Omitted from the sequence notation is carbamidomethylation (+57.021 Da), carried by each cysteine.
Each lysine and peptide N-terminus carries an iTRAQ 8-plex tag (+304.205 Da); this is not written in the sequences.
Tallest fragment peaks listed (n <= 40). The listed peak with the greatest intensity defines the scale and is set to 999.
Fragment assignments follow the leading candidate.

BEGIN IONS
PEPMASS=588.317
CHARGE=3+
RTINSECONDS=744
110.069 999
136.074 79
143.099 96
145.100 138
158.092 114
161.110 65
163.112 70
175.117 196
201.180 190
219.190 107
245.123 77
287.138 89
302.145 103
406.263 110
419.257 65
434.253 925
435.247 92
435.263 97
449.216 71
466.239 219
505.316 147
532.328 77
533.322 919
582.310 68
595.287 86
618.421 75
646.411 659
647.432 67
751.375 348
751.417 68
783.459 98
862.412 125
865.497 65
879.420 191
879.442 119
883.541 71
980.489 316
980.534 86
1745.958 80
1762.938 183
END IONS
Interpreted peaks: 110.07 = imm(H) | 158.09 = y(1)-NH3 | 175.12 = y(1) | 245.12 = y(2)-NH3 | 287.14 = int TQG | 302.15 = y(3)-NH3 | 406.26 = a(1) | 434.25 = b(1) | 449.22 = y(4)-NH3 | 466.24 = y(4) | 533.32 = b(2) | 582.31 = precursor-H2O+++ | 595.29 = y(5) | 618.42 = a(3) | 646.41 = b(3) | 751.38 = y(7) | 783.46 = b(4) | 862.41 = y(8)-NH3 | 879.44 = y(8) | 980.49 = y(9) | 1762.94 = precursor
Best match: EVLHTQGVEFGSR
Probability: 99%
Molecular formula: C70[13C]7H123N22[15N]O24
Explained intensity: 76%
Backbone bonds with an ion: 9 of 12
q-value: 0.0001
Observed mass: 1761.929 Da

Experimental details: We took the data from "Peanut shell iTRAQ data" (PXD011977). Species of origin: Arachis hypogaea. Experimental condition: run type: fraction series; material: shell; extract: high-pH reversed-phase peptide fraction; itraq channels: mixed treatment conditions. enzyme=trypsin. For these measurements the instrument was TripleTOF 5600.